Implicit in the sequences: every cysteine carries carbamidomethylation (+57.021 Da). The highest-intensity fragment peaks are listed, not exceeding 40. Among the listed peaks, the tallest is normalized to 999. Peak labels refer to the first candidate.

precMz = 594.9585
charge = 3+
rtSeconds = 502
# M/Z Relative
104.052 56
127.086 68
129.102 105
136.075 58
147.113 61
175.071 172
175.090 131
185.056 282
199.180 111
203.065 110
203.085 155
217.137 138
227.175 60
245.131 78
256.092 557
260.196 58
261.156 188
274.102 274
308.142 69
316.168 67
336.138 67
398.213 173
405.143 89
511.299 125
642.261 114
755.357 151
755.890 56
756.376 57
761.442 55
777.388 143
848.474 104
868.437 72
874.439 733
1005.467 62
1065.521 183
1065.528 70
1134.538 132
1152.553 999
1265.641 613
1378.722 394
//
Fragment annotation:
147.113 → y1
261.156 → y2
398.213 → y3
511.299 → y4
761.442 → y6
848.474 → y7
1065.528 → y9
1152.553 → y10
1265.641 → y11
1378.722 → y12
203.065 → b2
274.102 → b3
405.143 → b4
129.102 → y1-H2O
1134.538 → y10-H2O
185.056 → b2-H2O
256.092 → b3-H2O
175.071 → a2
175.090 → internal-AM-CO
199.180 → internal-LL-CO
203.085 → internal-AM
217.137 → internal-ML-CO
227.175 → internal-LL
245.131 → internal-ML
316.168 → internal-AML
104.052 → Imm-M
Suggested sequence: DSAMLLSGCSHLLHNK, confident
Modifications: only the fixed ones
Molecular formula: C74H123N23O24S2
Calculated mass: 1781.8553 Da
Precursor error: -0.9 ppm
Intensity explained: 74%
Bond coverage: 12 of 15
Observed mass: 1781.854 Da

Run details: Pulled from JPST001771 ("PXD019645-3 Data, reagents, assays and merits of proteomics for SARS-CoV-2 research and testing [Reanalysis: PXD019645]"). Recorded for this sample: material: cells. Proteolysis was carried out with trypsin. Tandem mass spectra were obtained on Orbitrap Fusion Lumos.